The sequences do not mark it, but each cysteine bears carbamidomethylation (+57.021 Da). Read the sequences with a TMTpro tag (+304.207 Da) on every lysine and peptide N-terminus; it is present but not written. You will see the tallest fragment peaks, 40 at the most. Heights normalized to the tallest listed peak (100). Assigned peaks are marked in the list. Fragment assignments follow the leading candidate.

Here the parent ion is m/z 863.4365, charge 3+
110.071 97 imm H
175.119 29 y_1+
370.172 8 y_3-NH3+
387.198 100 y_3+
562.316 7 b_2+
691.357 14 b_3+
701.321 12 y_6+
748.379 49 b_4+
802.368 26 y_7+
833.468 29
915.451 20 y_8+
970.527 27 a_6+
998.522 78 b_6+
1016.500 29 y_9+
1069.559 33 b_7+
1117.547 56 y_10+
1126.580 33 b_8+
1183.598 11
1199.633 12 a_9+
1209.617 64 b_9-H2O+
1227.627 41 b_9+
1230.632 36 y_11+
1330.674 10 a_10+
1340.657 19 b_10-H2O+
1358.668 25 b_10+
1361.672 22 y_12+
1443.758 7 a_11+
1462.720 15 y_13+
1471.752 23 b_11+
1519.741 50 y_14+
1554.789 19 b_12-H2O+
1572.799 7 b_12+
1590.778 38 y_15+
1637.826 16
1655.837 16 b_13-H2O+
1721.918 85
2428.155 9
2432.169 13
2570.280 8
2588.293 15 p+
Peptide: QEEGLHAGTMLTTLTAQDPDR
P(correct): 99%
Could also be: none
Modified residues: only the fixed ones; Elemental formula: C102[13C]7H179N29[15N]2O39S; Explained intensity: 86%; Protein's organism: Rattus norvegicus; Precursor neutral mass: 2587.288 Da; Residues whose order the peaks leave open: Q1-E2, L5-H6, A16-D18, P19-D20

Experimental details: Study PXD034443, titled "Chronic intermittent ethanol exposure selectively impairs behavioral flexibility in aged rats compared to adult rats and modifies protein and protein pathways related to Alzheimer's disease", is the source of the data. The specimen is from Rattus norvegicus. Sample details: material: hippocampus; time: young adult (8 weeks old at start); tmt mix: ethanol gavage and water gavage rats; fraction: 18. Proteins were proteolysed with trypsin. The instrument used was Q Exactive HF.